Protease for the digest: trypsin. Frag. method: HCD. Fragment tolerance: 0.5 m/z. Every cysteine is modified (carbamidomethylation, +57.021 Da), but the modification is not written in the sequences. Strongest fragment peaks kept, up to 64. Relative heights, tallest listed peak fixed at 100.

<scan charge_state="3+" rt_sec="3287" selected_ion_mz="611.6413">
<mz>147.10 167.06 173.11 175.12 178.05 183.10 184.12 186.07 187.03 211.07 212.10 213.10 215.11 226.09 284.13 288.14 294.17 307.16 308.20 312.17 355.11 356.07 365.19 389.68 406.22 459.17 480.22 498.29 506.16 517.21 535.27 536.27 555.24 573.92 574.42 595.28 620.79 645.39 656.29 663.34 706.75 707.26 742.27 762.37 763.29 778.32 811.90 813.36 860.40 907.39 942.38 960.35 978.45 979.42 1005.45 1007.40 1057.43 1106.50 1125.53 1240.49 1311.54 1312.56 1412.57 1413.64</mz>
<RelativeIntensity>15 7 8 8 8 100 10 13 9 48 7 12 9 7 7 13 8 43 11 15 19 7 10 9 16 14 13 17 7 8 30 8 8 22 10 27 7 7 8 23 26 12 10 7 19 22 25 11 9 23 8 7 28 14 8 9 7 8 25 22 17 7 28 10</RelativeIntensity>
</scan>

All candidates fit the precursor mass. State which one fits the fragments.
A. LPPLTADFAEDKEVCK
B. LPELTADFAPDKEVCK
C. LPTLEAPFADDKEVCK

A fits best. Looking at matched b and y ions, we get 20 for A, 10 for B and 11 for C.

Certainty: 0.99
Peak labels: 147.10 is y1 | 183.10 is a2 | 211.07 is b2 | 307.16 is y2 | 389.68 is y6(2+) | 406.22 is y3 | 517.21 is y4-H2O | 535.27 is y4 | 536.27 is y4 isotope | 573.92 is y15(3+) | 620.79 is y10(2+) | 645.39 is y5-H2O | 656.29 is y11(2+) | 663.34 is y5 | 706.75 is y12(2+) | 763.29 is y13(2+) | 778.32 is y6 | 811.90 is y14(2+) | 860.40 is y15(2+) | 907.39 is y7 | 960.35 is y8-H2O | 978.45 is y8 | 979.42 is y8 isotope | 1125.53 is y9 | 1240.49 is y10 | 1311.54 is y11 | 1312.56 is y11 isotope | 1412.57 is y12 | 1413.64 is y12 isotope